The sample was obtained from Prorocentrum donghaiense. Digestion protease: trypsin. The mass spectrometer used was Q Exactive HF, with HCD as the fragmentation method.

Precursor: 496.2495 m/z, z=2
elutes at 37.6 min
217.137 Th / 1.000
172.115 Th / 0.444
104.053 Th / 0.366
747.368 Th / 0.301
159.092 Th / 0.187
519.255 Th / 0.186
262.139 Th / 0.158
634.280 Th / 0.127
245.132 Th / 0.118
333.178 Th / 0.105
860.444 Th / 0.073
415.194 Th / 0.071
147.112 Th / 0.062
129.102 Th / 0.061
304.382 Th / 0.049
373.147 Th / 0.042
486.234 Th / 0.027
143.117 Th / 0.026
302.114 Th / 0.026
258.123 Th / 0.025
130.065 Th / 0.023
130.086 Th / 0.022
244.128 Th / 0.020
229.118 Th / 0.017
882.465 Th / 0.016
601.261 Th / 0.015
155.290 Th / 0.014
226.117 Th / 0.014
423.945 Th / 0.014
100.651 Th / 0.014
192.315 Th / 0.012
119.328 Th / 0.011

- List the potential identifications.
  MILDWADK
Probability correct: 0.99

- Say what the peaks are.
  a2	217.137
immonium M	104.053
y6	747.368
immonium W	159.092
y4	519.255
y2	262.139
y5	634.280
b2	245.132
y3	333.178
y7	860.444
internal-LDW	415.194
y1	147.112
y1-18	129.102
internal-DWA	373.147
internal-LDWA	486.234
internal-DW	302.114
internal-WA	258.123
y1-17	130.086
y2-18	244.128
internal-LD	229.118

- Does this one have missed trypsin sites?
  There are none.

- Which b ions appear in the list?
  b2.